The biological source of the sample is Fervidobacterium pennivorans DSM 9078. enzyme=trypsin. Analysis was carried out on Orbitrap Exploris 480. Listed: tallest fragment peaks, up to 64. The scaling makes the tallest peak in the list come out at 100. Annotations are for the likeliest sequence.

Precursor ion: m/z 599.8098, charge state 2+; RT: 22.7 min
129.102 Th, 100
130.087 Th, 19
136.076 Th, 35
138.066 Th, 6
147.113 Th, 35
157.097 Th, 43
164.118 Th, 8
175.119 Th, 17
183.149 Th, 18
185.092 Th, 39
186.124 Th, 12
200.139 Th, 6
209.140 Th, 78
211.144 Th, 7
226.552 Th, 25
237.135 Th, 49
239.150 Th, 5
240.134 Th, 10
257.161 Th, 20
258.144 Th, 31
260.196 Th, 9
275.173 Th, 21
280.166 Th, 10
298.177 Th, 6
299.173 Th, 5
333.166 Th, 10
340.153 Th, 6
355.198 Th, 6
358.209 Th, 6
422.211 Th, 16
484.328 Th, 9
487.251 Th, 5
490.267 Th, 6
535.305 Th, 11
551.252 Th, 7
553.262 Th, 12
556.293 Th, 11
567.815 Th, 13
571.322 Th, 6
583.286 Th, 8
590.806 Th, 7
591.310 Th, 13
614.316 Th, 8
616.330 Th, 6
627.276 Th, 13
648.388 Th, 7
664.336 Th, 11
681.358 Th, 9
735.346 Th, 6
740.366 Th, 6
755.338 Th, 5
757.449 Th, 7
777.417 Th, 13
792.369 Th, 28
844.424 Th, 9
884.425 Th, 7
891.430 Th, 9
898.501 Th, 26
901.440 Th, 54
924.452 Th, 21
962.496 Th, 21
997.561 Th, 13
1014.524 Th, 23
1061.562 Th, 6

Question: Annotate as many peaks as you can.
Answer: 147.11 is y1+ +K, 275.17 is y2+ +Q, 553.26 is y4+ +YD, 681.36 is y5+ +K, 844.42 is y6+ +Y, 901.44 is y7+ +G, 1014.52 is y8+ +I, 556.29 is y9++ +P, 185.09 is b2+ +SP, 298.18 is b3+ +I, 355.20 is b4+ +G, 924.45 is b8+, 129.10 is y1-H2O+, 130.09 is y1-NH3+, 257.16 is y2-H2O+, 258.14 is y2-NH3+, 664.34 is y5-NH3+, 884.43 is y7-NH3+, 280.17 is b3-H2O+, 157.10 is a2+, 590.81 is p-H2O++, 136.08 is immonium Y

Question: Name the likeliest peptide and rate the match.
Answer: SPIGYKYDQK (99%)
Probably co-isolated: HVNAILEM[Oxidation]QK, charge 2, m/z 599.82; its peaks: 237.14 is b2+, 551.25 is y4+, 648.39 is b6+, 777.42 is y6+, 962.50 is y8+, 1061.56 is y9+